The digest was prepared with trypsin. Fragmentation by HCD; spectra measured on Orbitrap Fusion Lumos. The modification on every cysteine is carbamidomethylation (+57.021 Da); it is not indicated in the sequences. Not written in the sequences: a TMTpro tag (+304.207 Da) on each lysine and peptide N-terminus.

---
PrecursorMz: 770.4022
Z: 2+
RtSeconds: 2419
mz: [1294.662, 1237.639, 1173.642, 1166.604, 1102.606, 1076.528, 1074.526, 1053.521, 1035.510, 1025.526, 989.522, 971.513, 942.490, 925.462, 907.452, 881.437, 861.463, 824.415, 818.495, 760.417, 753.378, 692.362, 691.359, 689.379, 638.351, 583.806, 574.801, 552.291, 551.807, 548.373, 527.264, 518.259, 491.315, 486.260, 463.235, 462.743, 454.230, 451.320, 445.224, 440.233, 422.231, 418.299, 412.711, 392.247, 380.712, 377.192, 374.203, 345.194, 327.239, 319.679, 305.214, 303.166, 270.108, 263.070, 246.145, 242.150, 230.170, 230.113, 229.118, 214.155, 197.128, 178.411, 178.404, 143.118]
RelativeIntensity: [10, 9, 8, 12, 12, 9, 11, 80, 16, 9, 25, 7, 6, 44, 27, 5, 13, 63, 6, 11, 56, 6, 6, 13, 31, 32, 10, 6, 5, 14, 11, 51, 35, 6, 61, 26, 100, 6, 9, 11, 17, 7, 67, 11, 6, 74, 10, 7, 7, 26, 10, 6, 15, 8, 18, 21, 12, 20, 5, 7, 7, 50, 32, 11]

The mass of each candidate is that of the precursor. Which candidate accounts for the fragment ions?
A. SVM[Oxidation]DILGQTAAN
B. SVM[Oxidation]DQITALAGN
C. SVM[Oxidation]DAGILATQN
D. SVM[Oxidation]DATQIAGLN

D. Tally of matched b and y ions: 4 for A, 7 for B, 6 for C and 13 for D.

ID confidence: very high
Marked peaks: 229.118 (y(2)-NH3+) | 242.150 (internal IAG) | 246.145 (y(2)+) | 303.166 (y(3)+) | 305.214 (cleaved tag) | 374.203 (y(4)+) | 392.247 (b(1)+) | 491.315 (b(2)+) | 638.351 (b(3)+) | 689.379 (b(4)-CH4SO+) | 753.378 (b(4)+) | 760.417 (b(5)-CH4SO+) | 824.415 (b(5)+) | 861.463 (b(6)-CH4SO+) | 907.452 (b(6)-H2O+) | 925.462 (b(6)+) | 989.522 (b(7)-CH4SO+) | 1025.526 (a(7)+) | 1035.510 (b(7)-H2O+) | 1053.521 (b(7)+) | 1102.606 (b(8)-CH4SO+) | 1166.604 (b(8)+) | 1173.642 (b(9)-CH4SO+) | 1237.639 (b(9)+) | 1294.662 (b(10)+)